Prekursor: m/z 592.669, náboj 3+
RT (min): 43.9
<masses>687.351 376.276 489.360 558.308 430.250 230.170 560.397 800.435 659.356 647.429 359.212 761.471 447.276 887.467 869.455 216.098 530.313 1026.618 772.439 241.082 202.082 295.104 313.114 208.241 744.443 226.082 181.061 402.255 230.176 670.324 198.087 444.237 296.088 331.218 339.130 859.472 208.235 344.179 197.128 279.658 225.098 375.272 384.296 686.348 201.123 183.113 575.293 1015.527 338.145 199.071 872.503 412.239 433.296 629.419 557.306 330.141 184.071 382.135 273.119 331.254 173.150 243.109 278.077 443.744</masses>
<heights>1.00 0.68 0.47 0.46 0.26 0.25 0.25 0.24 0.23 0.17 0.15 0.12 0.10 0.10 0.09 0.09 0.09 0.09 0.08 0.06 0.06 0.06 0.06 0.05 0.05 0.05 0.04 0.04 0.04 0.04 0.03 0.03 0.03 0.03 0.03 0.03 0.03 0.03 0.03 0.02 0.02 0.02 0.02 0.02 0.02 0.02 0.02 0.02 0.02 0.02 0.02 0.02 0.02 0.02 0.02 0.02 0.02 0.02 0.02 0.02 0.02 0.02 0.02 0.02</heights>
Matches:
- (+229.16)-EAQELSQNSAIK(+229.16) (prob. 99%)
Modified residues: a TMT 6/10/11-plex tag on the N-terminus and a TMT 6/10/11-plex tag on K12
Chemical formula: C70[13C]8H132N18[15N]2O26
Calculated monoisotopic mass: 1774.9831 Da
Backbone bonds with an ion: 11 of 11
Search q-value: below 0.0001
Source protein: Nucleolar RNA helicase 2 (DDX21, Q9NR30)
Location: 450-461
Precursor neutral mass: 1774.985 Da
Order not shown by the fragments: none
Marked peaks:
183.113  int(LS-H2O)
184.071  int(NS-H2O)
198.087  int(SQ-H2O)
201.123  int(LS)
202.082  int(NS)
216.098  int(SQ)
230.170  cleaved tag
243.109  int(QN)
273.119  int(NSA)
330.141  int(SQN)
331.218  a1
359.212  b1
376.276  y1
402.255  a2
412.239  b2-H2O
430.250  b2
489.360  y2
530.313  a3
558.308  b3
560.397  y3
629.419  y4-H2O
647.429  y4
659.356  a4
670.324  b4-NH3
687.351  b4
744.443  y5-NH3
761.471  y5
772.439  a5
800.435  b5
859.472  a6
869.455  b6-H2O
872.503  y6-NH3
887.467  b6
1015.527  b7

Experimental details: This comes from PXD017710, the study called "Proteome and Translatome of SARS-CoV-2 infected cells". The biological material was derived from Homo sapiens. Recorded for this sample: run type: fraction series; material: cells; fraction: 3. Cleavage enzyme: trypsin. Spectra from Q Exactive HF, fragmentation method HCD.